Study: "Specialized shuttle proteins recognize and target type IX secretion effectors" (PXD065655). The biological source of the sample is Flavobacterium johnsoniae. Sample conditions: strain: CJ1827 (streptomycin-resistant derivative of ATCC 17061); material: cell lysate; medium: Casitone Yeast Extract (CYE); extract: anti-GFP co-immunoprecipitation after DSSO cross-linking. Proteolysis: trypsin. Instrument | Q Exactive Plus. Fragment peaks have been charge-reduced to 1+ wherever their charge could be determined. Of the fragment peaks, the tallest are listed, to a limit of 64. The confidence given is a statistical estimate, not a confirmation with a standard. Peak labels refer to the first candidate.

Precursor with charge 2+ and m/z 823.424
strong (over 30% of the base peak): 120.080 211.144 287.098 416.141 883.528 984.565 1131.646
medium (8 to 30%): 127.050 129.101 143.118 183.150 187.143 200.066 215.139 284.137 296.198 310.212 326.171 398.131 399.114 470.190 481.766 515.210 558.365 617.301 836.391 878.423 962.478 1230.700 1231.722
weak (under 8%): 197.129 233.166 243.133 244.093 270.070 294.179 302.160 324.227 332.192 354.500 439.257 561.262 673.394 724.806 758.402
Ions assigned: 120.080 F immonium, 129.101 y1-H2O, 183.150 int(PI-CO), 211.144 int(PI), 244.093 int(NE), 270.070 b2-NH3, 287.098 b2, 326.171 int(PID), 332.192 y3, 398.131 b3-H2O, 399.114 b3-NH3, 416.141 b3, 439.257 int(PIDL), 515.210 b4, 558.365 y5, 673.394 y6, 883.528 y8, 984.565 y9, 1131.646 y10, 1230.700 y11
Match: D(cam)NEVFTPIDLINAK
How sure: weak
Other candidates: (cam)-DNEVFTPIDLINAK (very weak)
The fragments leave the site open.